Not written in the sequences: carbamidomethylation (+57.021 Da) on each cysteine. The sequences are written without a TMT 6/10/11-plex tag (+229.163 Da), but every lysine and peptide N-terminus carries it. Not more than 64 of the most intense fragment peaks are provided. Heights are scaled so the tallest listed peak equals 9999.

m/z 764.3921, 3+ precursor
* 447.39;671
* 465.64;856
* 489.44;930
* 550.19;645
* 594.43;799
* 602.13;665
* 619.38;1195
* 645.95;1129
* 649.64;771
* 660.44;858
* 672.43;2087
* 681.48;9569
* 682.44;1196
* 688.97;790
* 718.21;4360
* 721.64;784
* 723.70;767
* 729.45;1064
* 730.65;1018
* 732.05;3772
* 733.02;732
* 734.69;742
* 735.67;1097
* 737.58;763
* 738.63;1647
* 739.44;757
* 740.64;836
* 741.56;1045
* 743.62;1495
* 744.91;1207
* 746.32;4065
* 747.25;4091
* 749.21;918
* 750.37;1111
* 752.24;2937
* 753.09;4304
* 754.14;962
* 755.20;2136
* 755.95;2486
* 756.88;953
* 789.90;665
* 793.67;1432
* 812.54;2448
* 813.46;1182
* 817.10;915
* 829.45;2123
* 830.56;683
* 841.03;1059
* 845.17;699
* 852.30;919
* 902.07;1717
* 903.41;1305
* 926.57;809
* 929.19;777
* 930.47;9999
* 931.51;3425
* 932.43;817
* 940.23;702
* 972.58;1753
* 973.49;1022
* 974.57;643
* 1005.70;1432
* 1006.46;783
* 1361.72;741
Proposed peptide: EEMPITPYECPLLNSLR - firm
Precursor error: +0.2 ppm | Backbone bonds with an ion: 6 of 16 | Source protein: BTB/POZ domain-containing protein KCTD7 (KCTD7, Q96MP8) | Location: 195-211 | Protein's organism: Homo sapiens | Measured neutral mass: 2290.154 Da
Marked peaks: 489.44 (y4); 619.38 (b3); 660.44 (b9^2); 672.43 (y11-18^2); 681.48 (y11^2); 732.05 (y12^2); 740.64 (b10^2); 812.54 (y7); 813.46 (y7 isotope); 829.45 (b5); 830.56 (b5 isotope); 902.07 (b13^2); 930.47 (b6); 931.51 (b6 isotope); 972.58 (y8); 973.49 (y8 isotope); 1361.72 (y11)

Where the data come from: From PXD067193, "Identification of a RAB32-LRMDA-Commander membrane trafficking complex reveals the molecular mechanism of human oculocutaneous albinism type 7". Organism(s): Homo sapiens. Recorded for this sample: material: GFP-trap pulldown from cultured cells; treatment: GFP-trap pull-down; method: TMT 10plex, high-pH fractionated, SPS-MS3, Proteome Discoverer result file. Peptides were produced with trypsin as the protease. The experiment used CID for fragmentation. The fragment scans are low resolution (about ±0.5 m/z).